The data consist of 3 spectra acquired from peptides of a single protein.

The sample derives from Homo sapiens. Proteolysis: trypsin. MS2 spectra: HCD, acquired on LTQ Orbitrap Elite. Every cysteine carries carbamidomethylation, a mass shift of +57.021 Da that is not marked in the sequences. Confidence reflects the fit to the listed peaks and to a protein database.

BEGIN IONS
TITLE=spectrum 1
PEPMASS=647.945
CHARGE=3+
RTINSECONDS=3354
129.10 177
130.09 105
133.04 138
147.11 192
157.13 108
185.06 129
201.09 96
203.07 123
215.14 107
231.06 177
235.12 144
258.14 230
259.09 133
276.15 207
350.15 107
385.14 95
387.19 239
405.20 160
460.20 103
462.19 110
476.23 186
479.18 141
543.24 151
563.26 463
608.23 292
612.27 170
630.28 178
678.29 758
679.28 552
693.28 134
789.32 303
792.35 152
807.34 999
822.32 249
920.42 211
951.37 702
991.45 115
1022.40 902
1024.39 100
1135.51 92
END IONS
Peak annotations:
147.11 → y1
276.15 → y2
405.20 → y3
476.23 → y4
563.26 → y5
678.29 → y6
807.34 → y7
920.42 → y8
991.45 → y9
231.06 → b2
693.28 → b6
822.32 → b7
951.37 → b8
1022.40 → b9
129.10 → y1-H2O
130.09 → y1-NH3
258.14 → y2-H2O
387.19 → y3-H2O
789.32 → y7-H2O
203.07 → a2
201.09 → internal EA
235.12 → internal PH
259.09 → internal EE
350.15 → internal PHD
479.18 → internal PHDE
608.23 → internal PHDEE
Candidates:
1) DDLPHDEEALEDSAEEK (0.99)

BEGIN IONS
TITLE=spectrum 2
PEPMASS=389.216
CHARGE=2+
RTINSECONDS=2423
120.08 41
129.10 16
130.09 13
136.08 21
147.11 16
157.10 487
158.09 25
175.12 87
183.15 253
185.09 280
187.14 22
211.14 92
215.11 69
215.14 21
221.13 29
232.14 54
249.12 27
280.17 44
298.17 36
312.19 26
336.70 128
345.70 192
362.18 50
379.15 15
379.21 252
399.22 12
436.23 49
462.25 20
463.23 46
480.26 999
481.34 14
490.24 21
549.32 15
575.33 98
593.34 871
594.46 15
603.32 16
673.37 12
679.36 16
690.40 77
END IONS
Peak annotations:
175.12 → y1
232.14 → y2
379.21 → y3
480.26 → y4
593.34 → y5
690.40 → y6
345.70 → y6²⁺
185.09 → b2
298.17 → b3
399.22 → b4
603.32 → b6
158.09 → y1-NH3
215.11 → y2-NH3
362.18 → y3-NH3
462.25 → y4-H2O
463.23 → y4-NH3
575.33 → y5-H2O
673.37 → y6-NH3
336.70 → y6-H2O²⁺
280.17 → b3-H2O
157.10 → a2
183.15 → internal PL-CO
187.14 → internal LT-CO
211.14 → internal PL
215.14 → internal LT
221.13 → internal TF-CO
249.12 → internal TF
312.19 → internal PLT
120.08 → imm(F)
Candidates:
1) SPLTFGR (0.99)

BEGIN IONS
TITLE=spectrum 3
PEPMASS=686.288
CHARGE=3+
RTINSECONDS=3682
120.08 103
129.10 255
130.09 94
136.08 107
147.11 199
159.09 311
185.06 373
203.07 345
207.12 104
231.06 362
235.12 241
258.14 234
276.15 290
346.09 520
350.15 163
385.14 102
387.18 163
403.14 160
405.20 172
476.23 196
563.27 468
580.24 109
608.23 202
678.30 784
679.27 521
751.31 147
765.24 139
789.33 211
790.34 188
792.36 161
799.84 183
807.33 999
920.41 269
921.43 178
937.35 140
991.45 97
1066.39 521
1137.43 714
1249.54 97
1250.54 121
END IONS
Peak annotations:
147.11 → y1
276.15 → y2
405.20 → y3
476.23 → y4
563.27 → y5
678.30 → y6
807.33 → y7
920.41 → y8
991.45 → y9
1249.54 → y11
751.31 → y13²⁺
799.84 → y14²⁺
231.06 → b2
346.09 → b3
937.35 → b8
1066.39 → b9
1137.43 → b10
129.10 → y1-H2O
130.09 → y1-NH3
258.14 → y2-H2O
387.18 → y3-H2O
789.33 → y7-H2O
203.07 → a2
207.12 → internal PH-CO
235.12 → internal PH
350.15 → internal PHD
403.14 → internal EDSA
608.23 → internal PHDEE
1250.54 → y11 iso1
Candidates:
1) DDDLPHDEEALEDSAEEK (0.99)

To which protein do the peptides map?
Caveolae-associated protein 2 (CAVIN2, O95810).

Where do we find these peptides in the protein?
DDDLPHDEEALEDSAEEK (205-222), DDLPHDEEALEDSAEEK (206-222), SPLTFGR (293-299).

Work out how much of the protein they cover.
Residue count: 25 covered of 425 total (6%).